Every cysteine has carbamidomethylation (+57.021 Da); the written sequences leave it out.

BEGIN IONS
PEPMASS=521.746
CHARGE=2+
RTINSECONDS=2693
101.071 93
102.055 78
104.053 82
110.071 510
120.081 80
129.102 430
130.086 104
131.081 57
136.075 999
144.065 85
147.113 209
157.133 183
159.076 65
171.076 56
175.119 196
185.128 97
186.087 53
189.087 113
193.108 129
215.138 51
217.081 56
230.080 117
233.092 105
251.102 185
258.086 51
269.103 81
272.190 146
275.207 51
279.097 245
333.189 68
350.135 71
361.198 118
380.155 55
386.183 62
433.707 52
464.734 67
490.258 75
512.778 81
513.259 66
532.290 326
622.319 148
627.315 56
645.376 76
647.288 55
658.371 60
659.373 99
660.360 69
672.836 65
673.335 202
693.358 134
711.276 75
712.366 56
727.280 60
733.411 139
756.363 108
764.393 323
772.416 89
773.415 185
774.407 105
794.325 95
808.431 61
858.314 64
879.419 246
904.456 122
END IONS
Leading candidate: YDAATSTWK
Confidence: 0.99
Modifications: none
Chemical formula: C47H67N11O16
Bond coverage: 6 of 8
Precursor neutral mass: 1041.477 Da
Order not fixed by the main ion series: T5-T7
Fragment assignments: Y immonium (136.08) | y1-H2O (129.10) | y7 (764.39) | y8 (879.42) | b2 (279.10) | y1 (147.11) | a2 (251.10) | y5 (622.32) | y6 (693.36) | y1-NH3 (130.09) | b3 (350.14) | y2 (333.19)

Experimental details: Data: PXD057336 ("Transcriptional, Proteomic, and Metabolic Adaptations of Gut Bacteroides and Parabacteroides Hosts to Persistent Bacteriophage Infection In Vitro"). Proteins were cut into peptides with trypsin. Instrument: Orbitrap Exploris 480 (fragmentation by HCD).